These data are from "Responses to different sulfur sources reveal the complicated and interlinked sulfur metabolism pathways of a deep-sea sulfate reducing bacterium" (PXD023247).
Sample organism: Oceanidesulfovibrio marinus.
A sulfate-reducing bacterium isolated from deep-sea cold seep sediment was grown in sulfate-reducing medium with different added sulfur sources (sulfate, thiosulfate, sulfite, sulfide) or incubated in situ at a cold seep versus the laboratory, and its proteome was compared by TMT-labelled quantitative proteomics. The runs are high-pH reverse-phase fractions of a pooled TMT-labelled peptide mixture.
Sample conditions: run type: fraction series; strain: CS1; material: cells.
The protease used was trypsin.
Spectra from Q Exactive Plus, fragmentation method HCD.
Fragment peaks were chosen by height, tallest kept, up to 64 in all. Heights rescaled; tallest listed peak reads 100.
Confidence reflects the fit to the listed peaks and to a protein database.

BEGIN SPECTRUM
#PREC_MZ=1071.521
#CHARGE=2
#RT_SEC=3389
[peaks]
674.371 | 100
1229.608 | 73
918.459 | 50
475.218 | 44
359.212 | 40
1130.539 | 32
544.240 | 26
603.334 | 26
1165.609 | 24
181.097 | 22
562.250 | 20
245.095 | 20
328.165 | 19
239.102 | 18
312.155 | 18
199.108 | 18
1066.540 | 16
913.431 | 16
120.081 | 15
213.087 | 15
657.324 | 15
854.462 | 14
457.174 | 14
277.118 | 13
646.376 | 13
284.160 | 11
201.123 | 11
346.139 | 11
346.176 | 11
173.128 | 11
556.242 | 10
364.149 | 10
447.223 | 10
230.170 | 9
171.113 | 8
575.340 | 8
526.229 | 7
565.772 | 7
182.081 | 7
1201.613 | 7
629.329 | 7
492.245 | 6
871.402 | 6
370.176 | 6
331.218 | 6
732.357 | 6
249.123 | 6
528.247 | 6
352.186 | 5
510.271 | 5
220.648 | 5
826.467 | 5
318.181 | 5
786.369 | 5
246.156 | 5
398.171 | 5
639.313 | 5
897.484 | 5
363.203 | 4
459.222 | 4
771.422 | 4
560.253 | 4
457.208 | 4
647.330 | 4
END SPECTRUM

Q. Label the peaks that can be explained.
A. 182.081 y1, 239.102 y2, 352.186 y3, 913.431 y8, 359.212 b1, 603.334 b3, 674.371 b4, 771.422 b5, 918.459 b6, 1130.539 b8, 1229.608 b9, 854.462 b6-CH4SO, 1066.540 b8-CH4SO, 1165.609 b9-CH4SO, 331.218 a1, 575.340 a3, 646.376 a4, 1201.613 a9, 171.113 int. LG, 173.128 int. SL-CO, 181.097 int. PT-H2O, 199.108 int. PT, 201.123 int. SL, 213.087 int. PD, 245.095 int. PM(ox), 249.123 int. TF, 277.118 int. FE, 312.155 int. PDV, 328.165 int. PTF-H2O, 346.139 int. FES-H2O, 346.176 int. PTF, 364.149 int. FES, 457.174 int. PM(ox)PD, 475.218 int. PTFE, 556.242 int. PM(ox)PDV, 560.253 int. PFAPM(ox), 562.250 int. PTFES, 657.324 int. PDVPTF, 120.081 immonium F, 230.170 cleaved tag

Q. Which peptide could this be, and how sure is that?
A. (tmt)-EPFAPM(ox)PDVPTFESLGY, 99%

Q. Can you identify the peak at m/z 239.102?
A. m/z 239.102 represents y2, namely the last 2 residues (GY), charge 1+.

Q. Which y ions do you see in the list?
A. y1, y2, y3 and y8.